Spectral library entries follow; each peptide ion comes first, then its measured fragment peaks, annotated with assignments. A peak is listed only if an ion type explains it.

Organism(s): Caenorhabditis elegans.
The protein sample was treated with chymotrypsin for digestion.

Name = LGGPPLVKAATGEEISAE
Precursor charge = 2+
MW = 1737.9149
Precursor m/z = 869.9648
- 148.060;100 y1
- 171.113;14 b2
- 212.103;34 int. GGP
- 219.098;71 y2
- 228.135;23 b3
- 288.120;24 y3-H2O
- 306.130;29 y3
- 308.198;33 int. PPL
- 316.114;24 int. GEE
- 325.188;25 b4
- 365.219;17 int. GPPL
- 394.245;16 a5
- 407.266;30 int. PPLV
- 417.163;25 int. TGEE
- 422.240;31 b5
- 507.331;23 a6
- 535.325;50 b6
- 606.399;36 a7
- 634.394;94 b7
- 815.518;14 b9-H2O
- 833.528;30 b9
- 904.564;57 b10
- 1005.611;26 b11
- 1062.635;17 b12
- 1163.683;14 a13
- 1191.676;57 b13
- 1292.725;20 a14
- 1320.718;99 b14
END
How sure: 0.99

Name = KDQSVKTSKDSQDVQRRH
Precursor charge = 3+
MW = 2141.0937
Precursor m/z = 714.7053
- 156.076;10 y1
- 226.118;19 b2-H2O
- 244.092;10 int. DQ
- 244.129;20 b2
- 313.114;8 int. DQS-H2O
- 331.125;7 int. DQS
- 354.177;11 b3-H2O
- 372.188;8 b3
- 441.209;7 b4-H2O
- 530.293;8 a5
- 540.279;10 b5-H2O
- 540.337;6 int. VQRR
- 558.289;14 b5
- 686.384;7 b6
- 695.407;42 y5
- 708.703;24 prec-H2O^3+
- 783.910;7 y13-H2O^2+
- 876.963;6 y15-H2O^2+
- 998.507;6 y17-H2O^2+
- 1025.525;90 y8
- 1099.573;7 b10-H2O
- 1117.585;16 b10
- 1123.526;10 y9-NH3
- 1268.647;9 y10
- 1355.681;21 y11
- 1438.714;7 y12-H2O
- 1447.711;8 b13
- 1456.728;70 y12
- 1567.802;15 y13-NH3
- 1584.822;100 y13
- 1666.873;7 y14-NH3
- 1683.890;37 y14
- 1753.906;18 y15-NH3
- 1770.924;76 y15
- 1881.962;37 y16-NH3
- 1898.981;61 y16
- 1996.993;28 y17-NH3
- 2014.010;100 y17
END
How sure: 0.99

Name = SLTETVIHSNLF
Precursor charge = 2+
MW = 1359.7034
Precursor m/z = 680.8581
- 120.081;20 imm F
- 166.086;18 y1
- 173.129;100 a2
- 201.124;34 b2
- 203.103;16 int. TE-CO
- 225.098;9 int. HS
- 228.133;4 int. NL
- 231.097;18 int. TE
- 251.150;8 int. IH
- 284.161;10 b3-H2O
- 302.171;5 b3
- 339.141;6 int. HSN
- 413.203;11 b4-H2O
- 431.214;5 b4
- 452.227;10 int. IHSN
- 600.277;8 y5-NH3
- 617.305;20 y5
- 730.391;8 y6
- 912.498;5 y8-H2O
- 930.504;11 y8
- 968.511;6 b9
- 1064.536;7 b10-H2O
- 1082.555;8 b10
- 1160.597;16 y10
END
How sure: 0.99

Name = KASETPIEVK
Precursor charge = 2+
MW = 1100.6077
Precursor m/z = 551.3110
- 129.102;100 y1-H2O
- 130.086;7 y1-NH3
- 147.113;13 y1
- 182.129;3 b2-H2O
- 200.139;6 b2
- 228.170;4 y2-H2O
- 246.181;18 y2
- 340.187;16 int. PIE
- 357.213;7 y3-H2O
- 375.223;4 y3
- 439.254;5 int. PIEV
- 499.249;7 b5-H2O
- 517.262;9 b5
- 585.361;21 y5
- 686.409;8 y6
- 727.399;8 b7
- 838.430;4 b8-H2O
- 856.441;15 b8
- 902.483;23 y8
- 955.508;6 b9
- 973.519;20 y9
END
How sure: 0.99

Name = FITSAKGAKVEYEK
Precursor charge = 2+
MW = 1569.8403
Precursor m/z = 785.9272
- 136.076;6 imm Y
- 147.113;16 y1
- 171.076;9 int. TS-H2O
- 189.087;5 int. TS
- 200.139;8 int. AK
- 229.118;5 int. VE
- 233.165;100 a2
- 257.161;5 int. AKG
- 258.145;15 y2-H2O
- 261.160;46 b2
- 265.119;6 int. EY-CO
- 276.156;10 y2
- 293.113;6 int. EY
- 344.197;7 b3-H2O
- 356.230;5 int. GAKV
- 362.208;11 b3
- 385.256;6 int. KGAK
- 431.230;7 b4-H2O
- 439.220;19 y3
- 449.241;5 b4
- 526.295;6 y9^2+
- 550.254;7 y4-H2O
- 561.814;6 y10^2+
- 568.262;16 y4
- 605.330;14 y11^2+
- 667.331;12 y5
- 705.395;6 b7
- 712.389;5 y13^2+
- 795.429;10 y6
- 866.466;5 y7
- 905.476;10 y8-H2O
- 923.487;57 y8
- 985.581;8 b10-H2O
- 1033.570;5 y9-H2O
- 1051.582;31 y9
- 1122.618;16 y10
- 1132.642;9 b11
- 1209.649;22 y11
- 1292.694;5 y12-H2O
- 1295.706;5 b12
- 1310.700;76 y12
- 1424.751;5 b13
END
How sure: 0.99

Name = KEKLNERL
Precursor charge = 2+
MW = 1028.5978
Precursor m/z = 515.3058
- 101.107;4 a1
- 102.055;4 imm E
- 240.134;73 b2-H2O
- 258.145;21 b2
- 271.176;4 y2-NH3
- 288.203;12 y2
- 378.225;5 y6-NH3^2+
- 386.241;4 b3
- 417.245;7 y3
- 441.247;4 b7-NH3^2+
- 442.254;9 y7-H2O^2+
- 481.314;5 b4-H2O
- 506.304;4 prec-H2O^2+
- 531.290;49 y4
- 644.374;64 y5
- 755.445;7 y6-NH3
- 772.469;100 y6
- 883.502;6 y7-H2O
- 898.511;7 b7
- 901.511;90 y7
END
How sure: 0.99